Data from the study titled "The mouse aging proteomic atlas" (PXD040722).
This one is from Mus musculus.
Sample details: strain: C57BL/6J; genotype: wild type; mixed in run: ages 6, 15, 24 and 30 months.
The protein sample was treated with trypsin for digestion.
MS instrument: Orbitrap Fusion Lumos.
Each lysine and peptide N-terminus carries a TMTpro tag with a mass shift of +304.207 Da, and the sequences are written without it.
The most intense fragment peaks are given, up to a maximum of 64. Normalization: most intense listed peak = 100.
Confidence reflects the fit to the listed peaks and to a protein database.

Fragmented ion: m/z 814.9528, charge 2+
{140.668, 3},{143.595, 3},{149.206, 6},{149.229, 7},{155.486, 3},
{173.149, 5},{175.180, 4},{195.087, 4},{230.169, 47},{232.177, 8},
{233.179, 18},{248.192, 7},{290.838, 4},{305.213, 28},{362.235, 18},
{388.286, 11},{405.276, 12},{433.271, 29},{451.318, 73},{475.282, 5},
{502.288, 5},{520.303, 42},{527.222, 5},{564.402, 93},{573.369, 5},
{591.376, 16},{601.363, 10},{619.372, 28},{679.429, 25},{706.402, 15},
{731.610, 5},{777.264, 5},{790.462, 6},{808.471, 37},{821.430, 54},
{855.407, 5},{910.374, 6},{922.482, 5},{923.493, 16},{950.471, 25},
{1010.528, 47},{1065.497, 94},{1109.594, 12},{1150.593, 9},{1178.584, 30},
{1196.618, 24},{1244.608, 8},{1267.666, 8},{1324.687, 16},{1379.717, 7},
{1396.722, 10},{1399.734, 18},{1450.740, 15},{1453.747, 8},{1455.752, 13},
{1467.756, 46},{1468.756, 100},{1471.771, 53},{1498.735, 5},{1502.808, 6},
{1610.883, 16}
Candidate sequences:
1. GASVSDEDLK: 0.99
Modified residues: only the fixed ones; Chemical formula: C57[13C]14H119N13[15N]4O25; Precursor mass error: -0.2 ppm; Intensity explained: 61%; Bonds covered: 9 of 9; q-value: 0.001; Protein: MICOS complex subunit Mic19 (Chchd3, Q9CRB9); Taxon: Mus musculus; Specificity: one end was not made by the enzyme
Labelled peaks: y1 +K 451.318 | y2 +L 564.402 | y3 +D 679.429 | y4 +E 808.471 | y5 +D 923.493 | y6 +S 1010.528 | y7 +V 1109.594 | y8 +S 1196.618 | y9 +A 1267.666 | b1 +G 362.235 | b2 +A 433.271 | b3 +S 520.303 | b4 +V 619.372 | b5 +S 706.402 | b6 +D 821.430 | b7 +E 950.471 | b8 +D 1065.497 | b9 +L 1178.584 | y4-H2O 790.462 | b3-H2O 502.288 | b4-H2O 601.363 | a2 405.276 | a4 591.376 | a7 922.482 | a9 1150.593 | cleaved tag 305.213